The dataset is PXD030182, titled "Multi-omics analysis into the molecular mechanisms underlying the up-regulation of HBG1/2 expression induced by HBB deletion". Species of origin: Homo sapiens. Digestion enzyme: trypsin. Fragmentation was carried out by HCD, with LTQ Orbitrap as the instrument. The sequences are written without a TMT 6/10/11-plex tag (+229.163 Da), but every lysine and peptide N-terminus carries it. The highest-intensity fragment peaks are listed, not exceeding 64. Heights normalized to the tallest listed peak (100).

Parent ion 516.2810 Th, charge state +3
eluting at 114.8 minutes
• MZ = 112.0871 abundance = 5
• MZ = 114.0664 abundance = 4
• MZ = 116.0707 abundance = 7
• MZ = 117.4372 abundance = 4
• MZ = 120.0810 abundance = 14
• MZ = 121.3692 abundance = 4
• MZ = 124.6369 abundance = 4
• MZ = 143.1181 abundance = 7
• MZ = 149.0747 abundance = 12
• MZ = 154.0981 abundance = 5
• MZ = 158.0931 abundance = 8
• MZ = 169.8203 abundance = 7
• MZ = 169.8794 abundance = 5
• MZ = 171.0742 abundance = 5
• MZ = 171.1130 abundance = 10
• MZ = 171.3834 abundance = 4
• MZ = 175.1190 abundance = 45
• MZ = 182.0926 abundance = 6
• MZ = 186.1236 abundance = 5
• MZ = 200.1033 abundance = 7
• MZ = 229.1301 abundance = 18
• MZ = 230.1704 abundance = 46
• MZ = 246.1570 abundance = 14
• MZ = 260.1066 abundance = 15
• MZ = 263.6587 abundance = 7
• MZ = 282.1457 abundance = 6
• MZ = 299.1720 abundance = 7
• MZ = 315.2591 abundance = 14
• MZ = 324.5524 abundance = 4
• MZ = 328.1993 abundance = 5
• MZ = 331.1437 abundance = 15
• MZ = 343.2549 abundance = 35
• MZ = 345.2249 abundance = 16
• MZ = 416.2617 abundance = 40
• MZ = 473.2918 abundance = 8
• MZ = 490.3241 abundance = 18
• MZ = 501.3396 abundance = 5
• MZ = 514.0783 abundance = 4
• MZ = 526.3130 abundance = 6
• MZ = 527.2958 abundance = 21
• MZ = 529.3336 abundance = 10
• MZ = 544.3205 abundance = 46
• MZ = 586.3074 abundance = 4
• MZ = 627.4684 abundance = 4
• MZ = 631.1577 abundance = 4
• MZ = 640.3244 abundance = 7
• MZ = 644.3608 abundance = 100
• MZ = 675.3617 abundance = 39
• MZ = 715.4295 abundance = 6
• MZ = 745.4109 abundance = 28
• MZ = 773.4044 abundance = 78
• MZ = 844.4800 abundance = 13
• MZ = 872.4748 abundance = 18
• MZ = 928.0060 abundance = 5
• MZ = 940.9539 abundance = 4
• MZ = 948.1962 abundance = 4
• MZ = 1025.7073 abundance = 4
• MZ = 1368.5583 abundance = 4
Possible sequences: {"LWDEVMQAVAR": "almost certain"}
Molecular formula: C66[13C]4H112N17[15N]O19S | Monoisotopic mass: 1545.8176 Da | Share of listed intensity explained: 78% | Observed mass: 1545.821 Da | Residues whose order the peaks leave open: none
Peaks accounted for: 112.0871: immonium R-NH3, 143.1181: internal AV-CO, 158.0931: y1-NH3, 171.1130: internal AV, 175.1190: y1, 200.1033: internal QA, 229.1301: y2-NH3, 230.1704: whole tag, 246.1570: y2, 260.1066: internal MQ, 299.1720: internal QAV, 315.2591: a1, 328.1993: y3-NH3, 331.1437: internal MQA, 343.2549: b1, 345.2249: y3, 416.2617: y4, 501.3396: a2, 527.2958: y5-NH3, 529.3336: b2, 544.3205: y5, 644.3608: b3, 675.3617: y6, 745.4109: a4, 773.4044: b4, 844.4800: a5, 872.4748: b5